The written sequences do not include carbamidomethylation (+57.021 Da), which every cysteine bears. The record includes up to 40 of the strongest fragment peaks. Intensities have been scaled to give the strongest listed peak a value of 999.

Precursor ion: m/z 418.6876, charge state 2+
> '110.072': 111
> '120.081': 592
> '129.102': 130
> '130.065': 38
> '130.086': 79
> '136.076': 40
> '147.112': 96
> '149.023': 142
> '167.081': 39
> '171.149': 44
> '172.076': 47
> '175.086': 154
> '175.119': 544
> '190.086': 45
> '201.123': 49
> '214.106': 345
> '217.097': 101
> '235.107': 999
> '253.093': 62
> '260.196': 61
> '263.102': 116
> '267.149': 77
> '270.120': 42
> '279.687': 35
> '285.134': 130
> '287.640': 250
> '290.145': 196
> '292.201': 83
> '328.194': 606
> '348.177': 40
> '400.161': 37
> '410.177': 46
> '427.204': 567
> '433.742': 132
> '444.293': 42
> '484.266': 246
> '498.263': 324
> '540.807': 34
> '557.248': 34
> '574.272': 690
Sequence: DFFHDR
Confidence in the match: 90%
Lower-ranked matches: n/a
PTMs: none | Monoisotopic mass: 835.3613 Da | Error: -0.8 ppm | Share of listed intensity explained: 58% | Source protein: Ubiquitin carboxyl-terminal hydrolase 19 (USP19, O94966) | Species: Homo sapiens | Neutral mass: 835.361 Da | Order not shown by the fragments: D1-F2
Ions assigned: 110.072 H immonium; 120.081 F immonium; 175.119 y1; 235.107 a2; 253.093 internal-HD; 263.102 b2; 285.134 internal-FH; 287.640 y4^2; 290.145 y2; 400.161 internal-FHD; 427.204 y3; 557.248 y4-17; 574.272 y4

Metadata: Taxonomy: Homo sapiens. For digestion, trypsin was used. Tandem mass spectra were obtained by HCD.